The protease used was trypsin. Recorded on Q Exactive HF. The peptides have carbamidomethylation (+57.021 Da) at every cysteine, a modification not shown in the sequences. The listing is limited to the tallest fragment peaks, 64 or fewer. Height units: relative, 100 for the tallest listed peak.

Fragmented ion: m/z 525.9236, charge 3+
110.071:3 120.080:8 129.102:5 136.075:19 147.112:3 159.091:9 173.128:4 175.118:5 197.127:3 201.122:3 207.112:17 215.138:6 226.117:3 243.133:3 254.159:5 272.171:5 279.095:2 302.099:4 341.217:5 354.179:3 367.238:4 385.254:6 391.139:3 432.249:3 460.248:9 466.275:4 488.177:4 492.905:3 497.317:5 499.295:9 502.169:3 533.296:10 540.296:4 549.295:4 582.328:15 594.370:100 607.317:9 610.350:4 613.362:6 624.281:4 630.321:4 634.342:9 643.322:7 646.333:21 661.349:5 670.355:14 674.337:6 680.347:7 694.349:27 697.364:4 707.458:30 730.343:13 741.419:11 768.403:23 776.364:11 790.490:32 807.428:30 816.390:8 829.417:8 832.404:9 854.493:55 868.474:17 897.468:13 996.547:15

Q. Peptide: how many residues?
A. A total of 13 residues.

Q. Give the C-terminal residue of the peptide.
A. That is lysine (K).

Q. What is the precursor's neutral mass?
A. The neutral mass is 1574.749 Da, from (m/z − 1.00728) × 3.

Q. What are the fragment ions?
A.
y(1) +K: 147.11
y(3) +PP: 341.22
y(4) +R: 497.32
y(5) +P: 594.37
y(6) +I: 707.46
y(7) +M[+15.9949]: 854.49
y(9)^2+ +GW: 549.30
y(1)-H2O: 129.10
y(7)-CH4SO: 790.49
a(2): 207.11
int DEG: 302.10
int GWM[+15.9949]: 391.14
int DEGW: 488.18
imm(Y): 136.08
imm(W): 159.09

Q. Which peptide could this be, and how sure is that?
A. AYDEGWM[+15.9949]IPRPPK
Posterior probability: 99%
Alternatives: none in contention

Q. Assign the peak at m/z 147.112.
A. Peak m/z 147.112 -> y(1): the last residue (K), charge 1+.

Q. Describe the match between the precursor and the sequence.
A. The deviation from the calculated m/z of 525.9257 is -3.9 ppm.

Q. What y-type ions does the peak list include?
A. y1, y3, y4, y5, y6, y7 and y9.

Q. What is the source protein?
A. Glutamate synthase (PPAR00522_LOCUS19646, A0A7S0VFS1, Polytomella parva), residues 169 to 181; it is shared, with other genes numbering 1.